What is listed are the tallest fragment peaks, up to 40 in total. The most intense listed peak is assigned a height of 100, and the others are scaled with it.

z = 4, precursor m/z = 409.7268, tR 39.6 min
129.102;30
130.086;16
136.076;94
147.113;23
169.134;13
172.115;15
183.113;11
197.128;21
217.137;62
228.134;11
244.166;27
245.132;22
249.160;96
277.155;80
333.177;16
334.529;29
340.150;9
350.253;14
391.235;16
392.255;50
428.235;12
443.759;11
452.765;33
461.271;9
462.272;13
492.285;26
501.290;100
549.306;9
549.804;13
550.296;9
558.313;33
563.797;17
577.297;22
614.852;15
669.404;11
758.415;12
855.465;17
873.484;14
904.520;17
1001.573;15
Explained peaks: y1-H2O+ at 129.10; y1-NH3+ at 130.09; immonium Y at 136.08; y1+ at 147.11; int IM-CO at 217.14; int LN at 228.13; int IM at 245.13; a2+ at 249.16; b2+ at 277.16; y3+ at 333.18; y9+++ at 334.53; y8-H2O++ at 443.76; y8++ at 452.77; y4+ at 461.27; y9-H2O++ at 492.29; y9++ at 501.29; y10-H2O++ at 549.31; y10-NH3++ at 549.80; y10++ at 558.31; y11++ at 614.85; int PSSRIK at 669.40; y8+ at 904.52; y9+ at 1001.57
Candidate: YIMLNPSSRIKGEK - 99%
PTMs: none
Calculated monoisotopic mass: 1634.8814 Da
Mass error: -2.0 ppm
Protein: DNA topoisomerase 1 (TOP1, P11387)
Taxon: Homo sapiens
Order not shown by the fragments: Y1-I2, S7-I10, G12-E13

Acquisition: The material is from Homo sapiens. Protease used: trypsin. The method of fragmentation was HCD.